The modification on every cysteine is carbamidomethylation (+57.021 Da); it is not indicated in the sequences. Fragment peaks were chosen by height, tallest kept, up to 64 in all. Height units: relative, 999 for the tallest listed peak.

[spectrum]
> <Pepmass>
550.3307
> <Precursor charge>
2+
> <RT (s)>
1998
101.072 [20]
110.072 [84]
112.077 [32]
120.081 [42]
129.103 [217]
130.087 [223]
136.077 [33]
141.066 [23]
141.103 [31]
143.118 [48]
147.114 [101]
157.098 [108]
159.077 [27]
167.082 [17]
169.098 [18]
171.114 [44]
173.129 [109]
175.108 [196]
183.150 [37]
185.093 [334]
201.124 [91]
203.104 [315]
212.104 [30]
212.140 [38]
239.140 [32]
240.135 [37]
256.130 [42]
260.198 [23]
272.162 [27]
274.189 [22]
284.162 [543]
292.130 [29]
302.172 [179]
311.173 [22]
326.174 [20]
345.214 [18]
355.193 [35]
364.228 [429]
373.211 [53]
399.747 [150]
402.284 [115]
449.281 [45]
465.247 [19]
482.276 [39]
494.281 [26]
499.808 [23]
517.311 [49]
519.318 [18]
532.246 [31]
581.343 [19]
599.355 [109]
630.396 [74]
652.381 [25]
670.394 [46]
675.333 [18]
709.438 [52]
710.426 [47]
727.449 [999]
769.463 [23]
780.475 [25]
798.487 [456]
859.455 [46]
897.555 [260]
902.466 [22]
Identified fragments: y1-H2O 129.103, y1-NH3 130.087, int(AP-CO) 141.103, int(VA-CO) 143.118, y1 147.114, int(AP) 169.098, int(VA) 171.114, int(TV-CO) 173.129, a2 175.108, b2-H2O 185.093, int(TV) 201.124, b2 203.104, int(TVA) 272.162, b3-H2O 284.162, b3 302.172, int(PLD) 326.174, a4 345.214, y6^2 364.228, b4 373.211, y7^2 399.747, y3 402.284, y8^2 449.281, int(PLDR) 482.276, y9^2 499.808, y4 517.311, int(PLDRV) 581.343, y5 630.396, y6-H2O 709.438, y6-NH3 710.426, y6 727.449, y7-H2O 780.475, y7 798.487, y8 897.555
Rank 1: TTVAPLDRVK (prob. 0.99)
Mods: none
Elemental formula: C48H86N14O15
Error: +6.5 ppm
Matched intensity: 83%
Backbone bonds with an ion: 8 of 9
Protein: Solute carrier family 25 member 16 (SLC25A16, P16260)
Protein's organism: Homo sapiens
Stretches of unproven order: R8-V9

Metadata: Derived from Homo sapiens. Conditions of this sample: method: Q Exactive, LC-MS/MS. Digest: trypsin. Fragmentation used: HCD.